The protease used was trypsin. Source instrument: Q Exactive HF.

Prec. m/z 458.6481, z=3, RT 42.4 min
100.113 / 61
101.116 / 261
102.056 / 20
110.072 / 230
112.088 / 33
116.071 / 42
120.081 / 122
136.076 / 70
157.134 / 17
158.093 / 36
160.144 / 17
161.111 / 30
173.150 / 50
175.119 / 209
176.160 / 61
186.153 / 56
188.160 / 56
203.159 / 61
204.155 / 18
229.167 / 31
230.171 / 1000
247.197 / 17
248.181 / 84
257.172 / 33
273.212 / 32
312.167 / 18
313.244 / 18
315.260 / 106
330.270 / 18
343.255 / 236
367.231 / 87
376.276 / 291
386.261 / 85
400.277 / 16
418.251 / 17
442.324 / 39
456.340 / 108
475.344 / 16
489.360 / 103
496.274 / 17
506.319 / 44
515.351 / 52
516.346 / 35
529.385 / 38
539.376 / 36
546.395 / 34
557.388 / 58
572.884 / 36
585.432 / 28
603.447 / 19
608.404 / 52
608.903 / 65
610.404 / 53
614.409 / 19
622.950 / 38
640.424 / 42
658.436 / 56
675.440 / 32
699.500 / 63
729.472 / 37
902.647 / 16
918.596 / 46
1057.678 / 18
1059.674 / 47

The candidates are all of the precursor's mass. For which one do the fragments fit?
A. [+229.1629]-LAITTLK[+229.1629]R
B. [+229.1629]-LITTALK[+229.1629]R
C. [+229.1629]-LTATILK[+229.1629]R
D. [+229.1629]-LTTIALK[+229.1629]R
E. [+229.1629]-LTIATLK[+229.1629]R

B
Count the b and y ions that match: 4 for A, 8 for B, 4 for C, 5 for D and 5 for E.

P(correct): 99%
Annotation: 112.088 is Imm-R-17; 158.093 is y(1)-17; 175.119 is y(1); 230.171 is tag ion; 315.260 is a(1); 343.255 is b(1); 400.277 is y(5)-18^2+; 456.340 is b(2); 515.351 is y(2)-17; 516.346 is y(7)^2+; 539.376 is b(3)-18; 557.388 is b(3); 640.424 is b(4)-18; 658.436 is b(4); 729.472 is b(5); 918.596 is y(6)